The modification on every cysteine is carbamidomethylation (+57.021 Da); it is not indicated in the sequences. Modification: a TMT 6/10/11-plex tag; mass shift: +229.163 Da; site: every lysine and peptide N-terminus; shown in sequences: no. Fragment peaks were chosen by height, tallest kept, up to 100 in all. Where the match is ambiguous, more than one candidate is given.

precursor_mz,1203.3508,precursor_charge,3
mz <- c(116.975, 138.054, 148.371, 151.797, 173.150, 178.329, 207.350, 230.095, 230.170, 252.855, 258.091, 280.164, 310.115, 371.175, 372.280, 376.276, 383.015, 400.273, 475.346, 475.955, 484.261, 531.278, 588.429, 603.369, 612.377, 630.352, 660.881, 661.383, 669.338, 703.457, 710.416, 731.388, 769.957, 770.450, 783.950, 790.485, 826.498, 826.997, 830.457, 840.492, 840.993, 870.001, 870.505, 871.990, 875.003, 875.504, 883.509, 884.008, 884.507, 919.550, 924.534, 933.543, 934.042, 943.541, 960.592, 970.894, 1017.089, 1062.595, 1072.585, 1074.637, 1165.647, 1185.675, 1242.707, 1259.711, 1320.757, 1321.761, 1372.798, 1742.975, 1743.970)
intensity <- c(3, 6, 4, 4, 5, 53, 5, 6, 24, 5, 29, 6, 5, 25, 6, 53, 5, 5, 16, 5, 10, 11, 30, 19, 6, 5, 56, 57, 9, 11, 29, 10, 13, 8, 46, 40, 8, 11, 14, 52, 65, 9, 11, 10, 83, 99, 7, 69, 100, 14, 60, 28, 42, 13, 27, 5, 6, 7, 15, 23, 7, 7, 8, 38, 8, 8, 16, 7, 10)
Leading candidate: GLYGIKDDVFLSVPCILGQNGISDLVK
Posterior probability: 99%
Also possible: none in contention
Monoisotopic mass: 3607.0304 Da | Precursor mass error: +0.1 ppm | Explained intensity: 81% | Bonds covered: 17 of 26 | From protein: L-lactate dehydrogenase A chain (LDHA, P00338) | Species: Homo sapiens | Observed mass: 3607.031 Da | Stretches of unproven order: G1-L2, Y3-D7, P14-I16, G18-Q19, G21-I22
Peak labels: y1 (376.276), y2 (475.346), y3 (588.429), y4 (703.457), y5 (790.485), y7 (960.592), y8 (1074.637), y10 (1259.711), y11 (1372.798), y14 (1742.975), y14^2 (871.990), b2 (400.273), b7^2 (603.369), b8 (1320.757), b8^2 (660.881), b9^2 (710.416), b10^2 (783.950), b11^2 (840.492), b12^2 (884.008), b13^2 (933.543), y9-NH3 (1185.675), b12-H2O^2 (875.003), b13-H2O^2 (924.534), a2 (372.280), int(PC-CO) (230.095), int(PC) (258.091), int(PCI) (371.175), int(PCIL) (484.261), int(PCILGQ) (669.338), intact tag (230.170), b8^2 isotope (661.383), b11^2 isotope (840.993), b12-H2O^2 isotope (875.504), b12^2 isotope (884.507), b13^2 isotope (934.042), b8 isotope (1321.761), y14 isotope (1743.970)

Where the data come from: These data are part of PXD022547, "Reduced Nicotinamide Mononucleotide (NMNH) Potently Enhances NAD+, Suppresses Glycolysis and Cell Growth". The sample was sourced from Homo sapiens. Experimental condition: material: cultured cells. Protease: trypsin. For these measurements the instrument was Orbitrap Fusion Lumos and fragmentation was done by HCD.